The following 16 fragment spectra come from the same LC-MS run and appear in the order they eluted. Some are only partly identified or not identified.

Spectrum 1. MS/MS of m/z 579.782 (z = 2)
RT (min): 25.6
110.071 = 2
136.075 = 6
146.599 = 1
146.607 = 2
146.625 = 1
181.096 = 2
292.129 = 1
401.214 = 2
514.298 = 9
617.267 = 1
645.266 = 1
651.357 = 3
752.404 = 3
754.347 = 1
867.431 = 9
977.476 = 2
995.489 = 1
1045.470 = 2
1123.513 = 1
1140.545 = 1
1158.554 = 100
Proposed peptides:
  YQDTHPERL [high]
Marked peaks:
110.071 = 2 (immonium H)
136.075 = 6 (immonium Y)
146.599 = 1 (?)
146.607 = 2 (?)
146.625 = 1 (?)
181.096 = 2 (?)
292.129 = 1 (b2)
401.214 = 2 (?)
514.298 = 9 (y4)
617.267 = 1 (a5)
645.266 = 1 (b5)
651.357 = 3 (y5)
752.404 = 3 (y6)
754.347 = 1 (?)
867.431 = 9 (y7)
977.476 = 2 (y8-18)
995.489 = 1 (y8)
1045.470 = 2 (?)
1123.513 = 1 (?)
1140.545 = 1 (?)
1158.554 = 100 (parent)

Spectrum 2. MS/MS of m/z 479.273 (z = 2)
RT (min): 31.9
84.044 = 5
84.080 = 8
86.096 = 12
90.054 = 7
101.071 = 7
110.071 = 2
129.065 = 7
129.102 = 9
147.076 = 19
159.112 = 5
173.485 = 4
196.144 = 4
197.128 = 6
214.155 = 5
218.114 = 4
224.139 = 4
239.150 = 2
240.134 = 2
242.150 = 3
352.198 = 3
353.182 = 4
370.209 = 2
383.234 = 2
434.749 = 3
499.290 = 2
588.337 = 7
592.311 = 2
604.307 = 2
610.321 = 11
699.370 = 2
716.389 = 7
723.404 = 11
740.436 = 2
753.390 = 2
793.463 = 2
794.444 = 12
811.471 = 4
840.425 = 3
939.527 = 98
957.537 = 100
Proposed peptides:
  QLQKELAGA [fairly high]
  QLQEKLAGA [very low]
Marked peaks (top candidate):
84.044 = 5 (immonium E-18)
84.080 = 8 (immonium K-17)
86.096 = 12 (immonium L/I)
90.054 = 7 (y1)
101.071 = 7 (a1)
110.071 = 2 (?)
129.065 = 7 (y2-18)
129.102 = 9 (?)
147.076 = 19 (y2)
159.112 = 5 (?)
173.485 = 4 (?)
196.144 = 4 (?)
197.128 = 6 (?)
214.155 = 5 (a2)
218.114 = 4 (y3)
224.139 = 4 (b2-18)
239.150 = 2 (?)
240.134 = 2 (?)
242.150 = 3 (b2)
352.198 = 3 (b3-18)
353.182 = 4 (b3-17)
370.209 = 2 (b3)
383.234 = 2 (?)
434.749 = 3 (b8^2)
499.290 = 2 (internal LQKE)
588.337 = 7 (y6)
592.311 = 2 (?)
604.307 = 2 (?)
610.321 = 11 (b5-17)
699.370 = 2 (y7-17)
716.389 = 7 (y7)
723.404 = 11 (b6-17)
740.436 = 2 (b6)
753.390 = 2 (?)
793.463 = 2 (b7-18)
794.444 = 12 (b7-17)
811.471 = 4 (b7)
840.425 = 3 (?)
939.527 = 98 (?)
957.537 = 100 (parent)

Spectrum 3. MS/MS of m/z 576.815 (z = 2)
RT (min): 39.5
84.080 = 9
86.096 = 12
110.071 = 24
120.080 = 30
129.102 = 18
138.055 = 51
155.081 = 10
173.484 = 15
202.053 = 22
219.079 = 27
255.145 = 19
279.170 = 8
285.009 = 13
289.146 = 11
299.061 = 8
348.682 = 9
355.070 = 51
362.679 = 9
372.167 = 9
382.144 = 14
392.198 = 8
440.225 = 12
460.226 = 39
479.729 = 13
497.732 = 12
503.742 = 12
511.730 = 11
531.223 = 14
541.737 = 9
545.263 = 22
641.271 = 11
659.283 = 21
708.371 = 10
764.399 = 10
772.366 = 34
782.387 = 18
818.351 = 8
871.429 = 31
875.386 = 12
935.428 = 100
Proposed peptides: no confident match

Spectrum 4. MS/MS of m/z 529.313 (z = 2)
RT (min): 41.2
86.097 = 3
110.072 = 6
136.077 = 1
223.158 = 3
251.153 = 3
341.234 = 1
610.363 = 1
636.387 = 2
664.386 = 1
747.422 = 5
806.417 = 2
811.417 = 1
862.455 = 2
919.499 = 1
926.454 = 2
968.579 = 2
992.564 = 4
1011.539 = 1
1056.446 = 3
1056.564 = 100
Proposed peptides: no peptide assigned

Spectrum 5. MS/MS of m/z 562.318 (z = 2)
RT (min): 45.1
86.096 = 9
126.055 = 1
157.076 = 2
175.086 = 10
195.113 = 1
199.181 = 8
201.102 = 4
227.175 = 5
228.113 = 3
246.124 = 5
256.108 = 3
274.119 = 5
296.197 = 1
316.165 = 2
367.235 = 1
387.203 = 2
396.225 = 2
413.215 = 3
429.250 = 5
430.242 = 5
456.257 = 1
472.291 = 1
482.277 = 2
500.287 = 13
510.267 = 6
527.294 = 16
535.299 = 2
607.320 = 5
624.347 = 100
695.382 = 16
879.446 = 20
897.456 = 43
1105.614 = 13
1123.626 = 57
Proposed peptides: unidentified

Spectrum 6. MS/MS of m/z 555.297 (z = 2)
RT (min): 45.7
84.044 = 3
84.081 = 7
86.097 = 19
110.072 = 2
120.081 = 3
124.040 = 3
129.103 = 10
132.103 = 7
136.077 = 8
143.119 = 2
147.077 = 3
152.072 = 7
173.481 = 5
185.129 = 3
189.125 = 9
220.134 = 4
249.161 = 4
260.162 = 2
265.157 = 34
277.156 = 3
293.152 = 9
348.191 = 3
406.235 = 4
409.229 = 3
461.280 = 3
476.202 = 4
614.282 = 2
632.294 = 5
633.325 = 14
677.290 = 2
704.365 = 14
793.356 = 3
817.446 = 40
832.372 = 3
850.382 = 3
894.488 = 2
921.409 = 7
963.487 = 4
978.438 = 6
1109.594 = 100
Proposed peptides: unidentified

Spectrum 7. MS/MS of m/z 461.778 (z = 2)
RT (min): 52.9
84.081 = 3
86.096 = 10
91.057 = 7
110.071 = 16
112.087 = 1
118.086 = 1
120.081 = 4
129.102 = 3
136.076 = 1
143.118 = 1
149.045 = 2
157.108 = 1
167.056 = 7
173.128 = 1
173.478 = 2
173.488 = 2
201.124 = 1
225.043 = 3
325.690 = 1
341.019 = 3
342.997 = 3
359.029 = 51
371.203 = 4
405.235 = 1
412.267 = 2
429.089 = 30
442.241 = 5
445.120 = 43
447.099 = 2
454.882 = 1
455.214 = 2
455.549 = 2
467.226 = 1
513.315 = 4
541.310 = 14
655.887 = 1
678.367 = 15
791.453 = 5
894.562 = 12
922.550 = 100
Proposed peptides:
  RVDAVHLL [fairly high]
Marked peaks:
84.081 = 3 (?)
86.096 = 10 (immonium L/I)
91.057 = 7 (?)
110.071 = 16 (immonium H)
112.087 = 1 (immonium R-17)
118.086 = 1 (?)
120.081 = 4 (?)
129.102 = 3 (?)
136.076 = 1 (?)
143.118 = 1 (?)
149.045 = 2 (?)
157.108 = 1 (?)
167.056 = 7 (?)
173.128 = 1 (?)
173.478 = 2 (?)
173.488 = 2 (?)
201.124 = 1 (?)
225.043 = 3 (?)
325.690 = 1 (?)
341.019 = 3 (?)
342.997 = 3 (?)
359.029 = 51 (?)
371.203 = 4 (b3)
405.235 = 1 (?)
412.267 = 2 (?)
429.089 = 30 (?)
442.241 = 5 (b4)
445.120 = 43 (?)
447.099 = 2 (?)
454.882 = 1 (?)
455.214 = 2 (?)
455.549 = 2 (?)
467.226 = 1 (?)
513.315 = 4 (a5)
541.310 = 14 (b5)
655.887 = 1 (?)
678.367 = 15 (b6)
791.453 = 5 (b7)
894.562 = 12 (?)
922.550 = 100 (parent)

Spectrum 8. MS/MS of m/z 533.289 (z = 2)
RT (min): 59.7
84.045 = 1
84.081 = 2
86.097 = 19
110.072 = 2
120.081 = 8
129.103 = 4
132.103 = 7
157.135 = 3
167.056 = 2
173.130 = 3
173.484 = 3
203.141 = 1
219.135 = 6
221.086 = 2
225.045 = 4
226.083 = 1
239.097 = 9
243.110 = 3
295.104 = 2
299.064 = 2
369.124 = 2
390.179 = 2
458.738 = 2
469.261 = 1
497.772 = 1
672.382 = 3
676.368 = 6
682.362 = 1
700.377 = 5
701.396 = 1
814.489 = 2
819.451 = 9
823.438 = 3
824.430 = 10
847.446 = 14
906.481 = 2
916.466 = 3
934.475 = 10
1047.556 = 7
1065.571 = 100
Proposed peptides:
  AGIGRSGTFSL [high]
Marked peaks:
84.045 = 1 (?)
84.081 = 2 (?)
86.097 = 19 (immonium L/I)
110.072 = 2 (?)
120.081 = 8 (immonium F)
129.103 = 4 (?)
132.103 = 7 (y1)
157.135 = 3 (?)
167.056 = 2 (?)
173.130 = 3 (?)
173.484 = 3 (?)
203.141 = 1 (?)
219.135 = 6 (y2)
221.086 = 2 (?)
225.045 = 4 (?)
226.083 = 1 (?)
239.097 = 9 (?)
243.110 = 3 (?)
295.104 = 2 (?)
299.064 = 2 (?)
369.124 = 2 (?)
390.179 = 2 (?)
458.738 = 2 (b10-18^2)
469.261 = 1 (y9^2)
497.772 = 1 (y10^2)
672.382 = 3 (a8)
676.368 = 6 (?)
682.362 = 1 (b8-18)
700.377 = 5 (b8)
701.396 = 1 (?)
814.489 = 2 (?)
819.451 = 9 (a9)
823.438 = 3 (?)
824.430 = 10 (y8)
847.446 = 14 (b9)
906.481 = 2 (a10)
916.466 = 3 (b10-18)
934.475 = 10 (b10)
1047.556 = 7 (?)
1065.571 = 100 (parent)

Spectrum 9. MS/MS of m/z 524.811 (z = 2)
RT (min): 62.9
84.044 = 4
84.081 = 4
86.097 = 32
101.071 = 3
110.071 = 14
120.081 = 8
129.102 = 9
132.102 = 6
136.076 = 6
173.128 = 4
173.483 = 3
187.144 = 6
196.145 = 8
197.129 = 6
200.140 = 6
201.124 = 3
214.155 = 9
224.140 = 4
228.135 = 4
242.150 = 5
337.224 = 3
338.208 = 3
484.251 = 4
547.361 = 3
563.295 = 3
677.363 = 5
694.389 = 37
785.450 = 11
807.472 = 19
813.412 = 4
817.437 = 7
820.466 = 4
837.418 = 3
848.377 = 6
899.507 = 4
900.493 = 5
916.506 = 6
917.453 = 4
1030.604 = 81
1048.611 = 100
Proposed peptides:
  QILPLHSQI [fairly high]
Marked peaks:
84.044 = 4 (immonium Q-17)
84.081 = 4 (?)
86.097 = 32 (immonium L/I)
101.071 = 3 (a1)
110.071 = 14 (immonium H)
120.081 = 8 (?)
129.102 = 9 (?)
132.102 = 6 (y1)
136.076 = 6 (?)
173.128 = 4 (?)
173.483 = 3 (?)
187.144 = 6 (?)
196.145 = 8 (?)
197.129 = 6 (?)
200.140 = 6 (?)
201.124 = 3 (?)
214.155 = 9 (a2)
224.140 = 4 (b2-18)
228.135 = 4 (?)
242.150 = 5 (b2)
337.224 = 3 (b3-18)
338.208 = 3 (b3-17)
484.251 = 4 (y4)
547.361 = 3 (b5-18)
563.295 = 3 (internal PLHSQ)
677.363 = 5 (y6-17)
694.389 = 37 (y6)
785.450 = 11 (?)
807.472 = 19 (y7)
813.412 = 4 (?)
817.437 = 7 (?)
820.466 = 4 (?)
837.418 = 3 (?)
848.377 = 6 (?)
899.507 = 4 (b8-18)
900.493 = 5 (b8-17)
916.506 = 6 (?)
917.453 = 4 (?)
1030.604 = 81 (?)
1048.611 = 100 (parent)

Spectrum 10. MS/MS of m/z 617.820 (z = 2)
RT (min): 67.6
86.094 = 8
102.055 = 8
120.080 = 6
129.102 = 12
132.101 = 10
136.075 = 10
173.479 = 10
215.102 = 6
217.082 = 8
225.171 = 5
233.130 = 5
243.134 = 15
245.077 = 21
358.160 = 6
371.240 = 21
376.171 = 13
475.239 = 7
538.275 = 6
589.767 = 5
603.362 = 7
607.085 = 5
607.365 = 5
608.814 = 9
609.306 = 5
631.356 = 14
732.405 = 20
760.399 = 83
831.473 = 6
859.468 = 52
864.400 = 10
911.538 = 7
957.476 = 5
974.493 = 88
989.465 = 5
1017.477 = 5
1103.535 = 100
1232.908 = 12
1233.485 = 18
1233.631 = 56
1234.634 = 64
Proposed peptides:
  RLTPYEVDEL [high]
Marked peaks:
86.094 = 8 (?)
102.055 = 8 (immonium E)
120.080 = 6 (?)
129.102 = 12 (?)
132.101 = 10 (y1)
136.075 = 10 (immonium Y)
173.479 = 10 (?)
215.102 = 6 (internal VD)
217.082 = 8 (internal DE-28)
225.171 = 5 (?)
233.130 = 5 (?)
243.134 = 15 (y2-18)
245.077 = 21 (internal DE)
358.160 = 6 (y3-18)
371.240 = 21 (b3)
376.171 = 13 (y3)
475.239 = 7 (y4)
538.275 = 6 (?)
589.767 = 5 (?)
603.362 = 7 (a5)
607.085 = 5 (?)
607.365 = 5 (?)
608.814 = 9 (parent-18^2)
609.306 = 5 (parent-17^2)
631.356 = 14 (b5)
732.405 = 20 (a6)
760.399 = 83 (b6)
831.473 = 6 (a7)
859.468 = 52 (b7)
864.400 = 10 (y7)
911.538 = 7 (?)
957.476 = 5 (b8-17)
974.493 = 88 (b8)
989.465 = 5 (?)
1017.477 = 5 (?)
1103.535 = 100 (b9)
1232.908 = 12 (?)
1233.485 = 18 (?)
1233.631 = 56 (?)
1234.634 = 64 (parent)

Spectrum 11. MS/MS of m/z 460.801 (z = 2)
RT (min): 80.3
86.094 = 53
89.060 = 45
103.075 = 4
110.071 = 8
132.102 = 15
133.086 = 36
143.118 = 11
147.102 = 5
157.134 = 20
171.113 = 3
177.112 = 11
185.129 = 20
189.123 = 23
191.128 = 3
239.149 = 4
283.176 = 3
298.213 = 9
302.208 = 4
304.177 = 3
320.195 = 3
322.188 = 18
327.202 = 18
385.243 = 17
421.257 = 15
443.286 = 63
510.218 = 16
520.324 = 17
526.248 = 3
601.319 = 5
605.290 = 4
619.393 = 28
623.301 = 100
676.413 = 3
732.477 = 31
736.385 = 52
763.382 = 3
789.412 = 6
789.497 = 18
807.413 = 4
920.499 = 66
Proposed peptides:
  ALHVVVIGL [high]
Marked peaks:
86.094 = 53 (immonium L/I)
89.060 = 45 (?)
103.075 = 4 (?)
110.071 = 8 (immonium H)
132.102 = 15 (y1)
133.086 = 36 (?)
143.118 = 11 (?)
147.102 = 5 (?)
157.134 = 20 (a2)
171.113 = 3 (y2-18)
177.112 = 11 (?)
185.129 = 20 (b2)
189.123 = 23 (y2)
191.128 = 3 (?)
239.149 = 4 (?)
283.176 = 3 (?)
298.213 = 9 (internal VVV)
302.208 = 4 (y3)
304.177 = 3 (b3-18)
320.195 = 3 (?)
322.188 = 18 (b3)
327.202 = 18 (?)
385.243 = 17 (?)
421.257 = 15 (b4)
443.286 = 63 (?)
510.218 = 16 (?)
520.324 = 17 (b5)
526.248 = 3 (?)
601.319 = 5 (?)
605.290 = 4 (?)
619.393 = 28 (b6)
623.301 = 100 (?)
676.413 = 3 (?)
732.477 = 31 (b7)
736.385 = 52 (?)
763.382 = 3 (?)
789.412 = 6 (?)
789.497 = 18 (b8)
807.413 = 4 (?)
920.499 = 66 (?)

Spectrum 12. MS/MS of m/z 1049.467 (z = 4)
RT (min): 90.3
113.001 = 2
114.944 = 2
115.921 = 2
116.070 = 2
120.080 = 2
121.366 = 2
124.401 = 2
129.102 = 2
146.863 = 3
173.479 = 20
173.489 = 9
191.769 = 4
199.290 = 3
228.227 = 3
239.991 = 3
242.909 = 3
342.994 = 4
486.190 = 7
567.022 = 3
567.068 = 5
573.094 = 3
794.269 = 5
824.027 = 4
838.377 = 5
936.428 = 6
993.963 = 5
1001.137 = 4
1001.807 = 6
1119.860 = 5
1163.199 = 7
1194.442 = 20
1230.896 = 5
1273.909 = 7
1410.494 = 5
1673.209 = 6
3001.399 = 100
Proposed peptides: none found

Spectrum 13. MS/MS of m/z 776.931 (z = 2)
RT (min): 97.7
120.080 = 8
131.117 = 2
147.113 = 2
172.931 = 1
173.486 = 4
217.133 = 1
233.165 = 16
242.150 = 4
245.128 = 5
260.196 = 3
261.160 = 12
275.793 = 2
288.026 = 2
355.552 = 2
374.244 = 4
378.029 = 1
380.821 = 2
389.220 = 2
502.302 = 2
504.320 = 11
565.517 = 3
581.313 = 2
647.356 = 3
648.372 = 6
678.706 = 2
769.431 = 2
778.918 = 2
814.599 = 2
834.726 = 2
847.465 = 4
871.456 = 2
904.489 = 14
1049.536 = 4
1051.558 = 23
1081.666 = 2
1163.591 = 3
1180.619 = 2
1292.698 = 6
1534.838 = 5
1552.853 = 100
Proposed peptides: not identified

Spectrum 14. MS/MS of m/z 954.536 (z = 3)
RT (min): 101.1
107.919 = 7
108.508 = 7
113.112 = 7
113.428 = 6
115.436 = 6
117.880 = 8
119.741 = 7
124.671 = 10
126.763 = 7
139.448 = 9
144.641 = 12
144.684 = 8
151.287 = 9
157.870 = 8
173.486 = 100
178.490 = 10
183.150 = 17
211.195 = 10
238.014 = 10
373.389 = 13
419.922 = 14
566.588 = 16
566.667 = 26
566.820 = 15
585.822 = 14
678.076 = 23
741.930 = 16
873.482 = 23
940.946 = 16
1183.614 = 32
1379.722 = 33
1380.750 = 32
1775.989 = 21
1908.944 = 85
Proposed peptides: no confident match

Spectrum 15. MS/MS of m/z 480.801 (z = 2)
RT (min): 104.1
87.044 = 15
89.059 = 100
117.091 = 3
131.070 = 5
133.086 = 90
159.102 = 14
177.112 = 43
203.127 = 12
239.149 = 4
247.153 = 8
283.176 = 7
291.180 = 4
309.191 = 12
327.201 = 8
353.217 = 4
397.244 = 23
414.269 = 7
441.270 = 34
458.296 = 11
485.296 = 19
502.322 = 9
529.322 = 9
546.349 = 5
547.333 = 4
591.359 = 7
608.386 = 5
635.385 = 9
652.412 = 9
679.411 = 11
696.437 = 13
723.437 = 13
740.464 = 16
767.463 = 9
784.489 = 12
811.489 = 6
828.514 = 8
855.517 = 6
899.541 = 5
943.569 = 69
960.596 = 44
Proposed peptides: no confident match

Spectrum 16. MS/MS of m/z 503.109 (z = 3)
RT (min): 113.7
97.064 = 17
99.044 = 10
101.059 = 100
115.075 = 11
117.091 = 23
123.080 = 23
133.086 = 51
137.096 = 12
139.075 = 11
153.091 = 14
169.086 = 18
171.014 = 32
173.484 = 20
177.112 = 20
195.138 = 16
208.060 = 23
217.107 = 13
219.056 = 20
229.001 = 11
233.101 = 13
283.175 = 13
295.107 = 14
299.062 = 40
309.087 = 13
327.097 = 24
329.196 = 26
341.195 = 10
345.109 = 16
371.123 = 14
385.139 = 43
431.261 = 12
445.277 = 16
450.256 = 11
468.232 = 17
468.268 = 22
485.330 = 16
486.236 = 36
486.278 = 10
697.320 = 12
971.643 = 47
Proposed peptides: none found

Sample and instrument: The sample analysed here came from Homo sapiens. Conditions of this sample: run type: fraction series; strain: SK-N-MC expressing HLA-A*02:01; material: cells; health: Ewing sarcoma; treatment: untreated; extract: HLA class I peptides (bb7.2 immunoprecipitation); fraction: 2. Take into account that no protease digestion was applied to these peptides. The spectra were recorded on Orbitrap Fusion.